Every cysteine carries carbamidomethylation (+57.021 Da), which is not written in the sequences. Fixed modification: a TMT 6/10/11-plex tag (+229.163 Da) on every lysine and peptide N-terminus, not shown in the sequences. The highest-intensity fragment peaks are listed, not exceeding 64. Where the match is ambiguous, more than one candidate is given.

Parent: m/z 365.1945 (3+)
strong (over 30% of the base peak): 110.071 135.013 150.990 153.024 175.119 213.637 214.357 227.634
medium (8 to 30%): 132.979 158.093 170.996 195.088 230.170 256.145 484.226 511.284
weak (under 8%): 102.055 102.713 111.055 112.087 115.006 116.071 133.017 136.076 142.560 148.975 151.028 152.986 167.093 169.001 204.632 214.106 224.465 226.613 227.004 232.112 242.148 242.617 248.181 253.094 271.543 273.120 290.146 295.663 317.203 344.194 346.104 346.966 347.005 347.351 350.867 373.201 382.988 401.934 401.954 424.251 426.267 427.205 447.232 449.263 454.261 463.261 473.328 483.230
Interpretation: SHGVGHDR (prob. 99%)
Modified residues: only the fixed ones
Precursor error: -1.0 ppm
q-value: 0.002
Protein match: NF-kappa-B-repressing factor (NKRF, O15226)
Precursor neutral mass: 1092.562 Da
Residues whose order the peaks leave open: none
Peak annotations: 110.071: imm. H, 112.087: imm. R-NH3, 158.093: y1-NH3, 175.119: y1, 214.106: y3++, 227.634: b2++, 230.170: cleaved tag, 242.617: y4++, 256.145: b3++, 273.120: y2-NH3, 290.146: y2, 317.203: b1, 426.267: a2, 427.205: y3, 454.261: b2, 484.226: y4, 511.284: b3

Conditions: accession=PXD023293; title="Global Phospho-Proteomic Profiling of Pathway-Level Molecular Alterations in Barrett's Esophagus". Sampled organism(s): Homo sapiens. Experimental condition: material: esophageal biopsy; multiplexed: Barrett's esophagus, paired adjacent normal and non-Barrett's control biopsies. The proteins were cleaved with trypsin. The mass spectrometer was Q Exactive HF-X. Fragment peaks have been charge-reduced to 1+ wherever their charge could be determined.